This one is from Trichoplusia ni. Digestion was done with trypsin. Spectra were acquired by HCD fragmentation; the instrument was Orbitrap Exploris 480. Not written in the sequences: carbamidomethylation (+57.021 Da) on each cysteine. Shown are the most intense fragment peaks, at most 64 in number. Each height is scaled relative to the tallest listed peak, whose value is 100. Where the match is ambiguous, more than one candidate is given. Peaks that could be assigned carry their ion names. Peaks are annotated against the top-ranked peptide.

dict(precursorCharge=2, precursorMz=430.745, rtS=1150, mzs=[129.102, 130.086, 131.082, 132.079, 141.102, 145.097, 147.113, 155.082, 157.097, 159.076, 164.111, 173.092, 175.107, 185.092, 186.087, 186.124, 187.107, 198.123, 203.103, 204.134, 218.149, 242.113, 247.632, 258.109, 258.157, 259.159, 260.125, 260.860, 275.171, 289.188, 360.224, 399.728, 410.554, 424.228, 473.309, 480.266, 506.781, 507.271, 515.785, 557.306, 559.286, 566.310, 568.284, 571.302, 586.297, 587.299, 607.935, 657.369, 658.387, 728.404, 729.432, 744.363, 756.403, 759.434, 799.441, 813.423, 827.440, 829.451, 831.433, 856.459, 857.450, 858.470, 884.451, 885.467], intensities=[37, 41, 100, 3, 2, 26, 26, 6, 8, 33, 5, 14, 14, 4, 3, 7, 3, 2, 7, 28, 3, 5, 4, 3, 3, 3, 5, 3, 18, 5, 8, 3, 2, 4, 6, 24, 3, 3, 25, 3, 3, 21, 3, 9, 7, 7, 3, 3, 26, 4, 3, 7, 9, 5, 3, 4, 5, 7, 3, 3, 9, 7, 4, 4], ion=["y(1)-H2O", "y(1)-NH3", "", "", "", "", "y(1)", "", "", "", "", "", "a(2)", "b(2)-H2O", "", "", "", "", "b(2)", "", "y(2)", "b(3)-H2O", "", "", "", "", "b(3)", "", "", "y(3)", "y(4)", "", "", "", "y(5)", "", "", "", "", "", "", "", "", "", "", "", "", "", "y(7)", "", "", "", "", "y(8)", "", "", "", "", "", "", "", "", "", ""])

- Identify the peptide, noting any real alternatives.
  TTGQLAAAK (confidence 0.99)

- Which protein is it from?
  Serine/threonine-protein kinase 10-like (LOC113505713, A0A7E5WVK8), residues 52 to 60; number of other genes with the same peptide: 1.